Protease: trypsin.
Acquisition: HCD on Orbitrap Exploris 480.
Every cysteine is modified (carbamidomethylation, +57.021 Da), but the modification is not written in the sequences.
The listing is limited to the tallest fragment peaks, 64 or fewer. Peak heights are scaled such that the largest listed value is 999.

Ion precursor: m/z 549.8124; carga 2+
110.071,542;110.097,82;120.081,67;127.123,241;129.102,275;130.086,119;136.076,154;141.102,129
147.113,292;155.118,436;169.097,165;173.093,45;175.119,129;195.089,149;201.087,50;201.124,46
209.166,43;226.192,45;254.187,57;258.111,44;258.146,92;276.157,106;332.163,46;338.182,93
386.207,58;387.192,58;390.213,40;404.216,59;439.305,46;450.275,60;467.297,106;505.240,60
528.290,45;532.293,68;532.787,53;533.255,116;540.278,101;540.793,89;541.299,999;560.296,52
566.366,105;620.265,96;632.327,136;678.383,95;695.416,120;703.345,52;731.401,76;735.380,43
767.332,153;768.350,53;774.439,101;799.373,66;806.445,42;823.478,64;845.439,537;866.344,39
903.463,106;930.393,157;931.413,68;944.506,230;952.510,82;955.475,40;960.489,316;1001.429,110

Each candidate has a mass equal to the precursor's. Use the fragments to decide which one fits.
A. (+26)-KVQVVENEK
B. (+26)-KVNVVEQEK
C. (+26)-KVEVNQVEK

B. The b and y ions that match come to 8 for A, 15 for B and 8 for C.

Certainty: fairly high
Assigned peaks:
127.12 a1
129.10 y1-H2O
130.09 y1-NH3
147.11 y1
155.12 b1
226.19 a2
254.19 b2
258.11 internal EQ
258.15 y2-H2O
276.16 y2
386.21 y3-H2O
387.19 y3-NH3
404.22 y3
439.31 a4
450.28 b4-NH3
467.30 b4
533.26 y4
541.30 precursor-NH3 2+
566.37 b5
632.33 y5
678.38 b6-NH3
695.42 b6
731.40 y6
806.45 b7-NH3
823.48 b7
845.44 y7
944.51 y8
952.51 b8